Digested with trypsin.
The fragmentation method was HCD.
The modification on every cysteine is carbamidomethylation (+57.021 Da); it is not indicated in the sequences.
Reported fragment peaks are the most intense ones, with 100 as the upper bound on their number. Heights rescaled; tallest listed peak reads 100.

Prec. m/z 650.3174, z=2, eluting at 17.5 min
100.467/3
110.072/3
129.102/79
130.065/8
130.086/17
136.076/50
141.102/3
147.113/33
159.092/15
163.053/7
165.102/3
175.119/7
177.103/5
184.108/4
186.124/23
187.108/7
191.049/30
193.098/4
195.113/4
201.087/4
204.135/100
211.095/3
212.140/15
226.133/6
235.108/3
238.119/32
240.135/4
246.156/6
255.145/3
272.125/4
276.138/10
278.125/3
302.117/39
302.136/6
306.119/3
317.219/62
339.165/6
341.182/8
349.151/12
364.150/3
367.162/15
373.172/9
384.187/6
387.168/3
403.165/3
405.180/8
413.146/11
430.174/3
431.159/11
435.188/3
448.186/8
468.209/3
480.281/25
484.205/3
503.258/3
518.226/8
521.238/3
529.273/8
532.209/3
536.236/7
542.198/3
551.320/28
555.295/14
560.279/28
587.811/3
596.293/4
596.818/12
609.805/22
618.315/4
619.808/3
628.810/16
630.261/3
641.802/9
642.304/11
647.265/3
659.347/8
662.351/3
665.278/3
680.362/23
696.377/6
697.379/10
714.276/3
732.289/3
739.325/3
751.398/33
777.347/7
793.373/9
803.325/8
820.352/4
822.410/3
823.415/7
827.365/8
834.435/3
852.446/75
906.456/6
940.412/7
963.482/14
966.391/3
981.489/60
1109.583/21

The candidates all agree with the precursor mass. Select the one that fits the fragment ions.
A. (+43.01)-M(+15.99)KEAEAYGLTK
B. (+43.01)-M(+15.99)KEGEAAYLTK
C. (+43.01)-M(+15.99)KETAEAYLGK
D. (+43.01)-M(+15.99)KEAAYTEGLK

(+43.01)-M(+15.99)KETAEAYLGK, listed as C.

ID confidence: probable, 90%
Peak annotations: 129.102 y1-H2O, 130.086 y1-NH3, 136.076 imm. Y, 147.113 y1, 163.053 a1, 186.124 y2-H2O, 187.108 y2-NH3, 191.049 b1, 201.087 int. AE, 204.135 y2, 235.108 int. AY, 255.145 b2-CH4SO, 272.125 int. AEA, 302.117 b2-NH3, 302.136 int. ETA, 317.219 y3, 364.150 int. EAY, 373.172 int. TAEA, 384.187 b3-CH4SO, 430.174 b3-H2O, 431.159 b3-NH3, 435.188 int. AEAY, 448.186 b3, 480.281 y4, 532.209 b4-NH3, 551.320 y5, 555.295 y10 2+, 618.315 prec-CH4SO 2+, 641.802 prec-NH3 2+, 642.304 prec-NH3 2+ 13C, 662.351 y6-H2O, 680.362 y6, 732.289 b6-NH3, 751.398 y7, 803.325 b7-NH3, 820.352 b7, 834.435 y8-H2O, 852.446 y8, 963.482 y9-H2O, 966.391 b8-NH3, 981.489 y9, 1109.583 y10